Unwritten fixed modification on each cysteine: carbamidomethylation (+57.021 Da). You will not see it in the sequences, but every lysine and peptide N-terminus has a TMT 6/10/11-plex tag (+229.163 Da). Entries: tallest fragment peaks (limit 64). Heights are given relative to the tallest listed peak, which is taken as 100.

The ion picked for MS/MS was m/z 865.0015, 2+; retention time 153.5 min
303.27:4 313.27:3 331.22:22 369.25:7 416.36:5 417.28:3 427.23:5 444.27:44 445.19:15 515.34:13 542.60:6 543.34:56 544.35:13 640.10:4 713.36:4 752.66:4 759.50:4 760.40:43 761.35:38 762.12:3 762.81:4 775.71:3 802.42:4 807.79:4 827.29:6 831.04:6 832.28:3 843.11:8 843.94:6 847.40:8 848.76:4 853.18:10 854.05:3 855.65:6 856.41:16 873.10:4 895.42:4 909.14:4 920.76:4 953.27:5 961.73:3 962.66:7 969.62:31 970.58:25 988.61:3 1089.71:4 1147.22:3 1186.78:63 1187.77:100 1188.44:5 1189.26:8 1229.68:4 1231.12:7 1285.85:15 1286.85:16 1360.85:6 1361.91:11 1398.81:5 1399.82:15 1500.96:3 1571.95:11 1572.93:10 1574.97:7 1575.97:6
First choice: TLVPTLDLFMPPR
How sure: firm, 99%
Molecular formula: C78[13C]4H134N17[15N]O20S; Calculated mass: 1727.9847 Da; Mass error: +2.2 ppm; Backbone bonds with an ion: 8 of 12; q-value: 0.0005; From protein: Uncharacterized protein (PAPYR_4777, A0ABQ8UPI6); Residues: 629-641; Organism: Paratrimastix pyriformis; Measured neutral mass: 1727.988 Da; Order not fixed by the main ion series: L6-D7, L8-F9, P11-R13
What each peak is:
303.27 4 a1
313.27 3 ?
331.22 22 b1
369.25 7 y3
416.36 5 a2
417.28 3 ?
427.23 5 ?
444.27 44 b2
445.19 15 b2+i
515.34 13 a3
542.60 6 ?
543.34 56 b3
544.35 13 b3+i
640.10 4 ?
713.36 4 ?
752.66 4 ?
759.50 4 ?
760.40 43 y6
761.35 38 ?
762.12 3 ?
762.81 4 ?
775.71 3 ?
802.42 4 ?
807.79 4 ?
827.29 6 ?
831.04 6 ?
832.28 3 ?
843.11 8 ?
843.94 6 ?
847.40 8 ?
848.76 4 ?
853.18 10 ?
854.05 3 ?
855.65 6 ?
856.41 16 ?
873.10 4 ?
895.42 4 ?
909.14 4 ?
920.76 4 ?
953.27 5 ?
961.73 3 ?
962.66 7 ?
969.62 31 b7
970.58 25 ?
988.61 3 y8
1089.71 4 y9
1147.22 3 ?
1186.78 63 y10
1187.77 100 ?
1188.44 5 ?
1189.26 8 ?
1229.68 4 b9
1231.12 7 ?
1285.85 15 y11
1286.85 16 ?
1360.85 6 b10
1361.91 11 ?
1398.81 5 y12
1399.82 15 ?
1500.96 3 ?
1571.95 11 ?
1572.93 10 ?
1574.97 7 ?
1575.97 6 ?

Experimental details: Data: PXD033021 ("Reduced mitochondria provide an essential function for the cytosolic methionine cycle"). In terms of species, the sample is from Paratrimastix pyriformis. Sample conditions: material: cells; tmt channels: differential centrifugation subcellular fractions (LOPIT). Digested with trypsin. Acquired on Orbitrap Fusion with CID. The fragment scans are low resolution (about ±0.5 m/z).